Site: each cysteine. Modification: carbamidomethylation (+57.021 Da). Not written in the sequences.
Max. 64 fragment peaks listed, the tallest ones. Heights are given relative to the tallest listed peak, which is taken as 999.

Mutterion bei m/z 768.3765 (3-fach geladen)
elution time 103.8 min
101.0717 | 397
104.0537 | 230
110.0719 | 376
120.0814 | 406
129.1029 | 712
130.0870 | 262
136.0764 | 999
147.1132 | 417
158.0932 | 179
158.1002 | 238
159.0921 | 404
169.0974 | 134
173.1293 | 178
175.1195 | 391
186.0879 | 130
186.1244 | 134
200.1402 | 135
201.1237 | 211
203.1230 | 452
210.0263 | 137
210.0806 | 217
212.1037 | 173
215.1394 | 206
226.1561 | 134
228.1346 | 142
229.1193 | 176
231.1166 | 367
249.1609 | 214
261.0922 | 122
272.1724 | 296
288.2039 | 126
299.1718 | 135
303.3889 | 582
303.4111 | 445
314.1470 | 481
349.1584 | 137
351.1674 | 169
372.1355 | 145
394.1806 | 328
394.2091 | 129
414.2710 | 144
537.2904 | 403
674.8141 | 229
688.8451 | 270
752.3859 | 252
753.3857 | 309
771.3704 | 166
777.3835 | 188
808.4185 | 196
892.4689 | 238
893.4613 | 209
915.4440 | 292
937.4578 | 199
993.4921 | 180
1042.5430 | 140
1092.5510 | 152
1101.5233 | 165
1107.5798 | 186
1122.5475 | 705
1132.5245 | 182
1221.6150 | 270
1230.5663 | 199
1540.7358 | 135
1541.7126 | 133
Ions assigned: y1 175.1195, y4 537.2904, y7 752.3859, y8 915.4440, y9 1101.5233, y10 1230.5663, y14 1540.7358, b2 231.1166, b3 394.1806, y1-NH3 158.0932, a2 203.1230, immonium Q 101.0717, immonium M 104.0537, immonium H 110.0719, immonium Y 136.0764, immonium W 159.0921
Leading candidate: MVYLQQPAAAEWYGSAPHQR - probable
PTMs: none | Elemental formula: C104H151N29O29S | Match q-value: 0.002 | From protein: RE13370p (Dmel\CG11370, Q9VNS3) | Location: 28-47 | Organism: Drosophila melanogaster | Neutral mass: 2302.108 Da

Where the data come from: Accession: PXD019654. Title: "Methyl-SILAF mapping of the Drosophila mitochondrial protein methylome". The material is from Drosophila melanogaster. Digestion was done with trypsin. The fragments were produced by HCD.